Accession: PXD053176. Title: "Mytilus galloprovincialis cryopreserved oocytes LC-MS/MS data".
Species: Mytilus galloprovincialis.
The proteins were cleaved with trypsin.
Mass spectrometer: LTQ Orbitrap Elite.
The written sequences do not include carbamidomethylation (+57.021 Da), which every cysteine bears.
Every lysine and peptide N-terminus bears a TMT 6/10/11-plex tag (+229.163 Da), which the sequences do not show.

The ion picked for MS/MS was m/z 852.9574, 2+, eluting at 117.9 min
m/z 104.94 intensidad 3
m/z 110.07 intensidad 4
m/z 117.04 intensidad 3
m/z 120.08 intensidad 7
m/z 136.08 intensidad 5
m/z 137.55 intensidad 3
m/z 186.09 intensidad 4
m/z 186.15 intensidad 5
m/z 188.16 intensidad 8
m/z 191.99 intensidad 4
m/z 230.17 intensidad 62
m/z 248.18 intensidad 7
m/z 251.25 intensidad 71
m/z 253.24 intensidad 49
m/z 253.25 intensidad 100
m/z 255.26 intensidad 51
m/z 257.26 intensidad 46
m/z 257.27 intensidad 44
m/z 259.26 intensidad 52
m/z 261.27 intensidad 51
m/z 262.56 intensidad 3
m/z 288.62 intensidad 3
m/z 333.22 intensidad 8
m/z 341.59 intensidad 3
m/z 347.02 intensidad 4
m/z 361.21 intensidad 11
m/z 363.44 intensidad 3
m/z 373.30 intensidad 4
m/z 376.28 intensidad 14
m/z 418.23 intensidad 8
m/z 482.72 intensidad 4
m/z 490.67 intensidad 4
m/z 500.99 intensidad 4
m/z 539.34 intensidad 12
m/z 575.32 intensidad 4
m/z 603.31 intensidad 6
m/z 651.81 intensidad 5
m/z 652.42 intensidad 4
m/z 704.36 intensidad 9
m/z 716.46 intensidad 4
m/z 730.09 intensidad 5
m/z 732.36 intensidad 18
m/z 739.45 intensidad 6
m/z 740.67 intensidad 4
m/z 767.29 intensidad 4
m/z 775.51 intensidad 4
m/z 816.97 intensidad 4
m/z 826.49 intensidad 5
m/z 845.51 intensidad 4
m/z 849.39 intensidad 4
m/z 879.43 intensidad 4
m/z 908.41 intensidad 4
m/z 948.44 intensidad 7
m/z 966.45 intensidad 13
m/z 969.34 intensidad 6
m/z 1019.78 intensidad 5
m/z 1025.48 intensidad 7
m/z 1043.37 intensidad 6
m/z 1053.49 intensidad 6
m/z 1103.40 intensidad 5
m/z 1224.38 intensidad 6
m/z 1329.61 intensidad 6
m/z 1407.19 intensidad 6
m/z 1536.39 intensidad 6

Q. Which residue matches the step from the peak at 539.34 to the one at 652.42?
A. A residue mass of 113.08, that of leucine or isoleucine (L/I), matches the observed gap of 113.08.

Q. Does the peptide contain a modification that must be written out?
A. No.

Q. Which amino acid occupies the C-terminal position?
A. It is lysine (K).

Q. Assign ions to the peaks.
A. 376.28 y_1+; 539.34 y_2+; 652.42 y_3+; 739.45 y_4+; 826.49 y_5+; 361.21 b_1+; 418.23 b_2+; 603.31 b_4+; 732.36 b_5+; 879.43 b_6+; 966.45 b_7+; 1053.49 b_8+; 948.44 b_7-H2O+; 333.22 a_1+; 575.32 a_4+; 704.36 a_5+; 120.08 immonium F; 136.08 immonium Y; 230.17 tag ion

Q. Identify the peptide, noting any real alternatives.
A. MGGQEFSSIYK 99%

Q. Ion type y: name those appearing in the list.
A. y1, y2, y3, y4 and y5.

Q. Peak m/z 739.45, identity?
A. That's y_4+ at m/z 739.45, in other words the last 4 residues (SIYK), charge 1+.